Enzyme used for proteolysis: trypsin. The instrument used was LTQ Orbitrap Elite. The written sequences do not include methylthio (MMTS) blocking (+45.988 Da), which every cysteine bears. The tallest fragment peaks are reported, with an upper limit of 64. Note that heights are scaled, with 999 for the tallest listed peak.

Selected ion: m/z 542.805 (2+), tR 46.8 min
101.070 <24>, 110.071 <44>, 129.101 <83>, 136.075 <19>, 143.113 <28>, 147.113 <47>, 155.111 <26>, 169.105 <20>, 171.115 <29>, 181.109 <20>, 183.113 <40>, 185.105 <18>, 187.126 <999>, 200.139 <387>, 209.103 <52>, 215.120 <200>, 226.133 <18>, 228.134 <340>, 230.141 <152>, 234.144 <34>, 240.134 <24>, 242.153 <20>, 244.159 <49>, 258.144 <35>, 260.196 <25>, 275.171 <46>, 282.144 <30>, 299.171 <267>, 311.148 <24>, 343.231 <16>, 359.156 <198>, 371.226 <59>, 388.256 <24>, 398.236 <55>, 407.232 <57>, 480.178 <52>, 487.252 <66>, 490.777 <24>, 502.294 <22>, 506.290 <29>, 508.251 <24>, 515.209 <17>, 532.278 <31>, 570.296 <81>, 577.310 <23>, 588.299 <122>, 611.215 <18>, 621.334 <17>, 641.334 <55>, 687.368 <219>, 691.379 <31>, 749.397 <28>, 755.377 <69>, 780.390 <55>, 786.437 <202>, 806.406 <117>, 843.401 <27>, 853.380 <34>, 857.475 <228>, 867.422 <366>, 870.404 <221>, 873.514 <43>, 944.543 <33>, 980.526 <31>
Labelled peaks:
y4: 359.156
y5: 487.252
y6: 588.299
y7: 687.368
y8: 786.437
y9: 857.475
b2: 228.134
b3: 299.171
b4: 398.236
b3-NH3: 282.144
a2: 200.139
internal-AVVT: 371.226
Suggested sequence: NLAVVTKPGAD, 0.99
Mods: none
Chemical formula: C47H81N13O16
Cleavages seen: 6 of 10
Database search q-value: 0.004
Termini: one end was not made by the enzyme